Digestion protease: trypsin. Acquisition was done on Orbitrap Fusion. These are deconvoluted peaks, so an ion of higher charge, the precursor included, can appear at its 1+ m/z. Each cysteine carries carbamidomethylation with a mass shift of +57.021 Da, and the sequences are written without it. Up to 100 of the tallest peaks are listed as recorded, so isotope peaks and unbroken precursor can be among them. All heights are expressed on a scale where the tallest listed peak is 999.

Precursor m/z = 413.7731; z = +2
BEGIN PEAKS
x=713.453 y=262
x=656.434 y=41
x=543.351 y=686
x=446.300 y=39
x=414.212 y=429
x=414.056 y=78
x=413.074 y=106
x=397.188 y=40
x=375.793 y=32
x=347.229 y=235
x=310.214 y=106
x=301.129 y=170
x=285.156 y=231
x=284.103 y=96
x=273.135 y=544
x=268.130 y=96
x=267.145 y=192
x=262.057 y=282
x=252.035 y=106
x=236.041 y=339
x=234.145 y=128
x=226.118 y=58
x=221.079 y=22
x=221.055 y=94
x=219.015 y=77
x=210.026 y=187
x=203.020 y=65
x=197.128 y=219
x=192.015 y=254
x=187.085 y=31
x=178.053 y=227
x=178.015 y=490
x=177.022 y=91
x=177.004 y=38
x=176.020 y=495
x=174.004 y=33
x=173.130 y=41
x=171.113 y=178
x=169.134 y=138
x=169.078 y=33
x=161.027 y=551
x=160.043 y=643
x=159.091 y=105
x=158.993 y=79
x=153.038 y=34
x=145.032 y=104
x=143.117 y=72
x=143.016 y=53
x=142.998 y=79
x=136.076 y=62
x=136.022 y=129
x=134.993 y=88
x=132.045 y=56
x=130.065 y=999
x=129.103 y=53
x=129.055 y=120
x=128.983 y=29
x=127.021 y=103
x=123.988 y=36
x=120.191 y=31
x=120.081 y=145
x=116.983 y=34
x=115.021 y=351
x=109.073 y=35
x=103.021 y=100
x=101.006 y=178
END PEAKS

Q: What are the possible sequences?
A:
* LGLPVLSK, high, 99%

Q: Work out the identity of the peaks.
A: 234.145 y2, 347.229 y3, 446.300 y4, 543.351 y5, 656.434 y6, 713.453 y7, 171.113 b2, 129.103 y1-H2O, 143.117 a2

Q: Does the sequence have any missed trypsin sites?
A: No missed cleavages.

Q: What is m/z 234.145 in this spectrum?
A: That peak, m/z 234.145, is y2: the last 2 residues (SK), charge 1+.

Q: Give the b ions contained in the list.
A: b2.

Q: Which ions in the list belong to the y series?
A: y2, y3, y4, y5, y6 and y7.